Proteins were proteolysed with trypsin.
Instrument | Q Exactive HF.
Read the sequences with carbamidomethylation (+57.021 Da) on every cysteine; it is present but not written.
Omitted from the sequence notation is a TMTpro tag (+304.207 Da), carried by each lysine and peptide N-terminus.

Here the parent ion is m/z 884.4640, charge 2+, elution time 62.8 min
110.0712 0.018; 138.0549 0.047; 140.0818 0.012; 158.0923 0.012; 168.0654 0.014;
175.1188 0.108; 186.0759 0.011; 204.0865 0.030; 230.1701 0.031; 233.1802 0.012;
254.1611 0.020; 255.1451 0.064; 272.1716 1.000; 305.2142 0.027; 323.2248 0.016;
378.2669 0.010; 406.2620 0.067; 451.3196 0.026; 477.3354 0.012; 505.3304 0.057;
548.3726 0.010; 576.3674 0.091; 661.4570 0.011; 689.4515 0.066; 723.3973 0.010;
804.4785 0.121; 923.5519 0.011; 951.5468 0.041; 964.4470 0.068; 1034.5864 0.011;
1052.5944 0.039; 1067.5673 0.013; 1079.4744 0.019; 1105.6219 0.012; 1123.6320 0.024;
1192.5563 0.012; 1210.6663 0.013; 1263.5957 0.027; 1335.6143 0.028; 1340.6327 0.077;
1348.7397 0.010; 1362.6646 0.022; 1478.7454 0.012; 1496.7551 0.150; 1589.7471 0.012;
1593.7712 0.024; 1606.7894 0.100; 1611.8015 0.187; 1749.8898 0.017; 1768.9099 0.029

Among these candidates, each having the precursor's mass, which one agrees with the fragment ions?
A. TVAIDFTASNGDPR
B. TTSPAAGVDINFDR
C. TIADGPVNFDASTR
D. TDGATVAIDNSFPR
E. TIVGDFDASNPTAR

Answer: A (TVAIDFTASNGDPR). Matching the b and y ions to the spectrum gives 17 for A, 3 for B, 3 for C, 5 for D and 3 for E.

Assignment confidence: 0.99
Labelled peaks: y1 = 175.1188; y2 = 272.1716; y9 = 964.4470; y10 = 1079.4744; y11 = 1192.5563; y12 = 1263.5957; y13 = 1362.6646; b1 = 406.2620; b2 = 505.3304; b3 = 576.3674; b4 = 689.4515; b5 = 804.4785; b6 = 951.5468; b7 = 1052.5944; b8 = 1123.6320; b9 = 1210.6663; b12 = 1496.7551; y1-17 = 158.0923; y2-18 = 254.1611; y2-17 = 255.1451; b7-18 = 1034.5864; b8-18 = 1105.6219; b12-18 = 1478.7454; a1 = 378.2669; a2 = 477.3354; a3 = 548.3726; a4 = 661.4570; a6 = 923.5519; whole tag = 305.2142